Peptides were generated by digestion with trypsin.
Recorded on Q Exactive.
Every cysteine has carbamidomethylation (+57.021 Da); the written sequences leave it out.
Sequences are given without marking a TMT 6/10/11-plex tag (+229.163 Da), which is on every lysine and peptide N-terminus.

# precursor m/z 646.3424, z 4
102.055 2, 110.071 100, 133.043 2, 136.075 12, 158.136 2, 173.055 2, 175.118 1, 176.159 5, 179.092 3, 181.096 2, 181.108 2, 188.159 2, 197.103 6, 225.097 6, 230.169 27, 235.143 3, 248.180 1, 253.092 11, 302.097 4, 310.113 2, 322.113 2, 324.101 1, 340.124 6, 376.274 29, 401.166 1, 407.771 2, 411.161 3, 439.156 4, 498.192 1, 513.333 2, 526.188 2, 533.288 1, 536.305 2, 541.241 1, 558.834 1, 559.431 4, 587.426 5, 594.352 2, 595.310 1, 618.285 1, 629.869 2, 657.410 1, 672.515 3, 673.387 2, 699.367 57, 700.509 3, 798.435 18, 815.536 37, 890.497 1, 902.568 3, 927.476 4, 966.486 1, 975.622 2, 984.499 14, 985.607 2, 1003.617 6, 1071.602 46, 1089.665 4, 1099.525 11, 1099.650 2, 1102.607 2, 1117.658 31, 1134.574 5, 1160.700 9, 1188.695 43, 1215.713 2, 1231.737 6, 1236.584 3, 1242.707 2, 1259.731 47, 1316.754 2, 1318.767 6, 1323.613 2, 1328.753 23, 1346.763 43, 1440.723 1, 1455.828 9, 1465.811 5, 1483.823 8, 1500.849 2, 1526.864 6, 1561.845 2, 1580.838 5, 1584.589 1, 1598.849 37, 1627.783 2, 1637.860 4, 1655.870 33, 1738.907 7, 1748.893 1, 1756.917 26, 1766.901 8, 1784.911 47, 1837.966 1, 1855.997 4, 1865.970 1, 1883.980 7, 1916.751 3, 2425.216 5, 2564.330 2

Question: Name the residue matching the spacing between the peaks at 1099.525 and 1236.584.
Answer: Spacing 137.059 -> histidine (H), residue mass 137.059.

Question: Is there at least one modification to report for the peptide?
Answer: Modifications to report: none.

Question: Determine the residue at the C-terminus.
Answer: Lysine, written K.

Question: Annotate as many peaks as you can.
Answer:
| m/z | ion |
|---|---|
| 376.274 | y(1)+ |
| 536.305 | y(2)+ |
| 699.367 | y(3)+ |
| 798.435 | y(4)+ |
| 927.476 | y(5)+ |
| 984.499 | y(6)+ |
| 1099.525 | y(7)+ |
| 1236.584 | y(8)+ |
| 1323.613 | y(9)+ |
| 587.426 | b(1)+ |
| 700.509 | b(2)+ |
| 815.536 | b(3)+ |
| 902.568 | b(4)+ |
| 1003.617 | b(5)+ |
| 1117.658 | b(6)+ |
| 1188.695 | b(7)+ |
| 1259.731 | b(8)+ |
| 1346.763 | b(9)+ |
| 1483.823 | b(10)+ |
| 1598.849 | b(11)+ |
| 1655.870 | b(12)+ |
| 1784.911 | b(13)+ |
| 1883.980 | b(14)+ |
| 966.486 | y(6)-H2O+ |
| 985.607 | b(5)-H2O+ |
| 1099.650 | b(6)-H2O+ |
| 1242.707 | b(8)-NH3+ |
| 1328.753 | b(9)-H2O+ |
| 1465.811 | b(10)-H2O+ |
| 1580.838 | b(11)-H2O+ |
| 1637.860 | b(12)-H2O+ |
| 1766.901 | b(13)-H2O+ |
| 1865.970 | b(14)-H2O+ |
| 559.431 | a(1)+ |
| 672.515 | a(2)+ |
| 975.622 | a(5)+ |
| 1089.665 | a(6)+ |
| 1160.700 | a(7)+ |
| 1231.737 | a(8)+ |
| 1318.767 | a(9)+ |
| 1455.828 | a(10)+ |
| 1756.917 | a(13)+ |
| 173.055 | int(DG) |
| 197.103 | int(SH-CO) |
| 225.097 | int(SH) |
| 253.092 | int(HD) |
| 302.097 | int(DGE) |
| 310.113 | int(HDG) |
| 322.113 | int(SHD-H2O) |
| 324.101 | int(YC) |
| 340.124 | int(SHD) |
| 401.166 | int(DGEV) |
| 411.161 | int(ASHD) |
| 439.156 | int(HDGE) |
| 102.055 | imm E |
| 110.071 | imm H |
| 133.043 | imm C(cam) |
| 136.075 | imm Y |
| 230.169 | tag ion |

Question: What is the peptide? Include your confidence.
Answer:
* KLDSTNAASHDGEVYCK (very strong)

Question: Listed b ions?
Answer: b1, b2, b3, b4, b5, b6, b7, b8, b9, b10, b11, b12, b13 and b14.

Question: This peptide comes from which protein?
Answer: LIM zinc-binding domain-containing protein (NEMVEDRAFT_v1g214299, A7SLW0), residues 37 to 53 (shared; other genes: 2).

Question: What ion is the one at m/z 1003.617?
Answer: m/z 1003.617 is labelled b(5)+, which refers to the first 5 residues (KLDST), charge 1+.